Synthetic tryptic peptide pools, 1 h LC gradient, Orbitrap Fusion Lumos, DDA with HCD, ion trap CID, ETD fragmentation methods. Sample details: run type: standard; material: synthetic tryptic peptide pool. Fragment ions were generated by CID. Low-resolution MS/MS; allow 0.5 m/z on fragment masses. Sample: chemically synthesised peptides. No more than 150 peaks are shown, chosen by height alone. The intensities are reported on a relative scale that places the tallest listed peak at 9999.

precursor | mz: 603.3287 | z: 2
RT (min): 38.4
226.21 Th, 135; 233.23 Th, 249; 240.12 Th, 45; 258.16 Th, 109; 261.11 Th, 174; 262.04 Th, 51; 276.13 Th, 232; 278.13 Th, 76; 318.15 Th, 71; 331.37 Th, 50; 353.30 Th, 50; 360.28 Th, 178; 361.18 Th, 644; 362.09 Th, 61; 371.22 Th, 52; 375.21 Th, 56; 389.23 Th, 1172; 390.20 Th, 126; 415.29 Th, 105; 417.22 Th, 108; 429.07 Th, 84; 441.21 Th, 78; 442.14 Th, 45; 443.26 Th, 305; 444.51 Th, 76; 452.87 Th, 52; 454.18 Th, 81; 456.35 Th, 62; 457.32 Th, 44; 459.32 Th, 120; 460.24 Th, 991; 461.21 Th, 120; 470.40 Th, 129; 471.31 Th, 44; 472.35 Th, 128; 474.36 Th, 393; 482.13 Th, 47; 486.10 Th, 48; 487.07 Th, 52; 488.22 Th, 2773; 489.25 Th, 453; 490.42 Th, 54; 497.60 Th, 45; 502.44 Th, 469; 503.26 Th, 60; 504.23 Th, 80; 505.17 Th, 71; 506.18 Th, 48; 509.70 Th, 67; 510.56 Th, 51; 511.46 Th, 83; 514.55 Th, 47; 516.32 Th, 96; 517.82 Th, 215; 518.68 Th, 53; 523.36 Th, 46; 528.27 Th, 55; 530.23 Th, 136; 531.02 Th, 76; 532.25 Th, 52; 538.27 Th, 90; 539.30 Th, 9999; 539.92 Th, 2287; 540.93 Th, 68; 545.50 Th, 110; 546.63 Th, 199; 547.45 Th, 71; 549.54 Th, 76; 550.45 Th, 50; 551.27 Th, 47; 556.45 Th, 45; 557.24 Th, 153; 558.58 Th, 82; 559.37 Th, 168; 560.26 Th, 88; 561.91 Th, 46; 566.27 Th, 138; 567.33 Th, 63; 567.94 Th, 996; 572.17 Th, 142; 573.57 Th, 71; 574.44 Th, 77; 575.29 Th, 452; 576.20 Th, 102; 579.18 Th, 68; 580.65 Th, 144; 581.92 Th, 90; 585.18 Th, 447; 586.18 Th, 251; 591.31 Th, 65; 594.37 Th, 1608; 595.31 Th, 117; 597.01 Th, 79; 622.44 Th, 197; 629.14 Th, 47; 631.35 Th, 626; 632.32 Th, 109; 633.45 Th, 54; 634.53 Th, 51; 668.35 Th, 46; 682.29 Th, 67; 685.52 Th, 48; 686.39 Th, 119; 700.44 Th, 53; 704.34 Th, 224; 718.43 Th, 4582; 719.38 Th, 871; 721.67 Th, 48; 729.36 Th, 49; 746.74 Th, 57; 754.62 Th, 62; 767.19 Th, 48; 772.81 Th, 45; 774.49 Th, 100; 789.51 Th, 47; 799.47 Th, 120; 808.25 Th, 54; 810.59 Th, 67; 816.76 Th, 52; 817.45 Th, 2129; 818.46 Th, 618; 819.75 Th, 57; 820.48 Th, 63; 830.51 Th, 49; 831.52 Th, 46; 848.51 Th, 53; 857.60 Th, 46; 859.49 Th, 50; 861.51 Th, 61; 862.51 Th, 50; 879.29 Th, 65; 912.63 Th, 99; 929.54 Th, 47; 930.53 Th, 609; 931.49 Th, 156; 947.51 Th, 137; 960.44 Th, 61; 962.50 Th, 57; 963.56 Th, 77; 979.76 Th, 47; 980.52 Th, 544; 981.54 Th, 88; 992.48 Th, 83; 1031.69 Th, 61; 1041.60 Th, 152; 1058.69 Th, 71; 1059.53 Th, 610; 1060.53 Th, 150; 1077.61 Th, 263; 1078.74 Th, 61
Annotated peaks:
y2: 276.13
y4: 502.44
y5: 631.35
y6: 718.43
y8: 980.52
b4: 488.22
b5: 575.29
b6: 704.34
b8: 930.53
b9: 1059.53
a3: 361.18
a4: 460.24
y3 or b3: 389.23
y7 or b7: 817.45
parent-H2O++: 594.37
b4 13C: 489.25
y4 13C: 503.26
b5 13C: 576.20
y5 13C: 632.32
y6 13C: 719.38
b8 13C: 931.49
y8 13C: 981.54
b9 13C: 1060.53
Candidate peptides: {"PQYVSEILEK": "very strong"}
Elemental formula: C55H88N12O18 | Matched intensity: 44% | Precursor neutral mass: 1204.643 Da | Peptide ends: one end was not made by the enzyme | Residues whose order the peaks leave open: P1-Q2, Y3-V4